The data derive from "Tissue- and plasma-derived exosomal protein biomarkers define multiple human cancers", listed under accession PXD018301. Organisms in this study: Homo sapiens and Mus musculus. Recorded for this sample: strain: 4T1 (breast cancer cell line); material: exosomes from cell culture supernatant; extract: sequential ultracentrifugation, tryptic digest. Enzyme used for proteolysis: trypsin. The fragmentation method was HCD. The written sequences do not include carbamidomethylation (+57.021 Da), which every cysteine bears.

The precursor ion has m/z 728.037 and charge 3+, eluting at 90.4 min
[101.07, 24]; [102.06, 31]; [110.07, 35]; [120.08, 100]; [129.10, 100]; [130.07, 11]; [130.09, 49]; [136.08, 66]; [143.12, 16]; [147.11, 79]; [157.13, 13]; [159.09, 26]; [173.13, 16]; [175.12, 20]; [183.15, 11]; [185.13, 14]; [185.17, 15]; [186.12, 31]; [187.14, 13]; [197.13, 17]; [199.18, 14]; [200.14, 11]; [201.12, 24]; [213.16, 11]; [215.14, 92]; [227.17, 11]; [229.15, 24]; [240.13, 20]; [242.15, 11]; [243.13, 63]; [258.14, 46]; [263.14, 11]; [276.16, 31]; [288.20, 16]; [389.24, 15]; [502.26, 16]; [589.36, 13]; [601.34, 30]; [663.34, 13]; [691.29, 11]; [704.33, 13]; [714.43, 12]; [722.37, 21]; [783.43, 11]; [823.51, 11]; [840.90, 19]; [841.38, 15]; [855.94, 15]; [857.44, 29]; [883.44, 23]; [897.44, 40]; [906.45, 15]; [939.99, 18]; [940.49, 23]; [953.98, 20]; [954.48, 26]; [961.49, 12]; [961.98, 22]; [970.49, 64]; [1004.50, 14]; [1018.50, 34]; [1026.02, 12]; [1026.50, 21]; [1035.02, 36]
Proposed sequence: IETELRDICNDVLSLLEK and a sodium ion in place of a proton (+21.982 Da), position not fixed by the fragments
ID confidence: strong
Could also be: -
Measured neutral mass: 2181.089 Da
Explained peaks: {"147.11": "y1 +K", "276.16": "y2 +E", "389.24": "y3 +L", "589.36": "y5 +SL", "663.34": "y11(2+)", "970.49": "y16(2+)", "1035.02": "y17(2+) +E", "243.13": "b2 +IE", "857.44": "b7", "840.90": "b14(2+)", "897.44": "b15(2+) +L", "953.98": "b16(2+) +L", "1018.50": "b17(2+) +E", "129.10": "y1-18", "130.09": "y1-17", "258.14": "y2-18", "130.07": "y2-17(2+)", "961.49": "y16-18(2+)", "961.98": "y16-17(2+)", "1026.02": "y17-18(2+)", "1026.50": "y17-17(2+)", "215.14": "a2", "722.37": "prec-17(3+)", "173.13": "int LS-28", "185.17": "int VL-28", "199.18": "int LL-28", "201.12": "int LS", "213.16": "int VL", "227.17": "int LL", "102.06": "imm. E", "954.48": "b16(2+) iso1"}